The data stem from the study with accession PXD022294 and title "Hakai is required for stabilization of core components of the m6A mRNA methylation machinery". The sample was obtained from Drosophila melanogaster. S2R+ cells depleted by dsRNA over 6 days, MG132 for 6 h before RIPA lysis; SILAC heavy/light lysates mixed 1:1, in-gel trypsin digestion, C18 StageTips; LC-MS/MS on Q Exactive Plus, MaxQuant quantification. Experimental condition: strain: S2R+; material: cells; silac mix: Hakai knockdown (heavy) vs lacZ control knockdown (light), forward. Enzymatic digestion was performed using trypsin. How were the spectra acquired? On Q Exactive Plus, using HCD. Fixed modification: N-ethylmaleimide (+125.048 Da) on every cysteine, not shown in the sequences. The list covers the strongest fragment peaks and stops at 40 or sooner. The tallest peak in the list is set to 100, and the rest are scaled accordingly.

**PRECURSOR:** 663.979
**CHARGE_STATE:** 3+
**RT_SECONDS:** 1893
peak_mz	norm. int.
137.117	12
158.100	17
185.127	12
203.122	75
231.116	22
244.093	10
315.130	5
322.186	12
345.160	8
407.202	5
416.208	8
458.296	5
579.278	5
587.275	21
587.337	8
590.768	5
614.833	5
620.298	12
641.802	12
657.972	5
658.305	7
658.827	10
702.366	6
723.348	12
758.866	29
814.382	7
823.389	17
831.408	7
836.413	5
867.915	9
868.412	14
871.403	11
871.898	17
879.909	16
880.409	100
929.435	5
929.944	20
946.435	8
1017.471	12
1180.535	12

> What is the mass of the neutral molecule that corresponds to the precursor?
1988.915 Da, the result of (m/z minus 1.00728) times 3.

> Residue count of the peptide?
Peptide length = 16 residues.

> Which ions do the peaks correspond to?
{"185.127": "y1", "322.186": "y2", "458.296": "y3", "587.337": "y4", "702.366": "y5", "831.408": "y6", "416.208": "y6++", "946.435": "y7", "1017.471": "y8", "1180.535": "y9", "590.768": "y9++", "658.827": "y10++", "723.348": "y11++", "758.866": "y12++", "823.389": "y13++", "880.409": "y14++", "587.275": "y14+++", "929.944": "y15++", "620.298": "y15+++", "231.116": "b2", "345.160": "b3", "814.382": "y6-NH3", "407.202": "y6-H2O++", "871.403": "y14-H2O++", "871.898": "y14-NH3++", "203.122": "a2", "657.972": "precursor-H2O+++", "658.305": "precursor-NH3+++", "244.093": "int(NE)", "315.130": "int(NEA)"}

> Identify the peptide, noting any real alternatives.
MVNEAEK(+8.01)YADEDEK(+8.01)HR(+10.01) (confidence 99%)